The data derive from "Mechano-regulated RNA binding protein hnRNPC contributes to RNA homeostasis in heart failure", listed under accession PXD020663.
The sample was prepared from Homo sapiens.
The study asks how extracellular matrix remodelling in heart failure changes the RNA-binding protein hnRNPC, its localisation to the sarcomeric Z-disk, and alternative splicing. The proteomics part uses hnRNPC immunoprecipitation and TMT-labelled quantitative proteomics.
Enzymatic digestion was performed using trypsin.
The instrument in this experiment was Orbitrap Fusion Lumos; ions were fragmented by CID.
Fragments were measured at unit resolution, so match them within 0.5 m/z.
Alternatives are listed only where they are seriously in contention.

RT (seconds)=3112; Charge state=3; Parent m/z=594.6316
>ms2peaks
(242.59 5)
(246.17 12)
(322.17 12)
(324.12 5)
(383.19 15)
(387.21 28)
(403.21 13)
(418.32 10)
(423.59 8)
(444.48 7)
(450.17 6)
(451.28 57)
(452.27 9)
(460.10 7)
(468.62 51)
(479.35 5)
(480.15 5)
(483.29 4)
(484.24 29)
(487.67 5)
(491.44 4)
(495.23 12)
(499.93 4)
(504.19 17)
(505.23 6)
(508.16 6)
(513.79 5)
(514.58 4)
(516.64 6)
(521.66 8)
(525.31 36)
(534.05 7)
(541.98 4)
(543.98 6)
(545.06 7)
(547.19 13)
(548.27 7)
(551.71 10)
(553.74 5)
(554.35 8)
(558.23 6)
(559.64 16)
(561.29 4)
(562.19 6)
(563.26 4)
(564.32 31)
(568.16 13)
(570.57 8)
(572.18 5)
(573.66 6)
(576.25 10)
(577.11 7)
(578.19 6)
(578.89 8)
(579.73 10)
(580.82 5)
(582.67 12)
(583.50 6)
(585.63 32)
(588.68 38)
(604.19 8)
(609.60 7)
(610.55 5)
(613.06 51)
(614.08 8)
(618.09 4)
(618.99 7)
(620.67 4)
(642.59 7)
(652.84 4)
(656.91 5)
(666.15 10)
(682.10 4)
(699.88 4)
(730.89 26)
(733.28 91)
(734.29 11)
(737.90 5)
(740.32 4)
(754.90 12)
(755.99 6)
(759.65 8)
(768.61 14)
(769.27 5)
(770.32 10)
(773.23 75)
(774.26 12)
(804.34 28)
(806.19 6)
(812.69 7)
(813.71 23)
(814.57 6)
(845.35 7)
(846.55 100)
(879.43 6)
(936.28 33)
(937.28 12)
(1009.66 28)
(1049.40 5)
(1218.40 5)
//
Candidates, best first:
* [TMTpro]-IEGELYC[Carbamidomethyl]ETHAR (99%)
Modified residues: a TMTpro tag on the N-terminus and carbamidomethylation on C7
Molecular formula: C70[13C]7H121N19[15N]2O25S
Precursor error: -0.5 ppm
Bonds covered: 11 of 11
Protein: PDZ and LIM domain protein 3 (PDLIM3, Q53GG5)
Location: 335-346
Protein's organism: Homo sapiens
Precursor neutral mass: 1780.873 Da
Cleavage: one end was not made by the enzyme
Interpreted peaks: 846.55 (b5+) | 733.28 (b4+) | 773.23 (y6+) | 613.06 (y5+) | 468.62 (y7++) | 588.68 (precursor-H2O+++) | 525.31 (y8++) | 936.28 (y7+) | 585.63 (b7++) | 484.24 (y4+) | 387.21 (y6++) | 804.34 (b11++) | 383.19 (y3+) | 768.61 (b10++) | 547.19 (b2+) | 937.28 (y7+ 13C) | 246.17 (y2+) | 774.26 (y6+ 13C) | 734.29 (b4+ 13C) | 576.25 (a3+ or b7-H2O++) | 418.32 (b1+) | 604.19 (b3+) | 614.08 (y5+ 13C) | 1049.40 (y8+)